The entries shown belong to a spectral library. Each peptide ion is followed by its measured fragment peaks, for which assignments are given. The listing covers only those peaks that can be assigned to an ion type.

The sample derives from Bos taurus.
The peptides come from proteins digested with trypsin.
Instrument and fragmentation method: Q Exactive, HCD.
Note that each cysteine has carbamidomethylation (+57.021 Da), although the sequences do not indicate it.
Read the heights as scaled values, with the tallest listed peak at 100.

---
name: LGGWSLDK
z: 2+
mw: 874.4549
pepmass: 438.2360
mz_array: [143.118, 147.113, 159.092, 171.113, 462.256, 705.353, 762.377]
intensity_array: [19, 72, 21, 19, 17, 26, 100]
label: ["a2+", "y1+", "imm W", "b2+", "y4+", "y6+", "y7+"]
Assignment confidence: firm, 98%

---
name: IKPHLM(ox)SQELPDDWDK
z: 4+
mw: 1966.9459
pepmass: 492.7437
mz_array: [147.113, 242.187, 328.113, 388.166, 448.219, 476.258, 540.779, 563.245, 629.218, 678.273, 775.325]
intensity_array: [18, 12, 20, 50, 19, 25, 42, 18, 16, 22, 100]
label: ["y1+", "b2+", "internal PDD", "y6++", "y3+", "b8++", "b9++", "y4+", "internal PDDWD", "y5+", "y6+"]
Assignment confidence: firm, 99%

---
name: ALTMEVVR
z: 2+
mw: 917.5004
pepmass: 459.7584
mz_array: [157.134, 175.119, 185.128, 373.256, 502.299, 633.336, 734.386]
intensity_array: [55, 23, 24, 11, 43, 35, 100]
label: ["a2+", "y1+", "b2+", "y3+", "y4+", "y5+", "y6+"]
Assignment confidence: firm, 99%

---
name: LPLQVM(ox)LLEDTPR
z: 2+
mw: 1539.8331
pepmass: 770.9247
mz_array: [175.120, 183.149, 211.144, 339.203, 373.218, 452.288, 488.245, 617.289, 714.387, 730.378, 843.466, 990.491, 1025.560, 1089.555, 1153.624, 1217.607, 1330.704]
intensity_array: [43, 61, 66, 54, 61, 32, 29, 46, 100, 47, 30, 70, 48, 58, 35, 34, 37]
label: ["y1+", "a2+", "b2+", "internal PLQ", "y3+", "b4+", "y4+", "y5+", "y12++", "y6+", "y7+", "y8+", "y9-CH4SO+", "y9+", "y10-CH4SO+", "y10+", "y11+"]
Assignment confidence: firm, 99%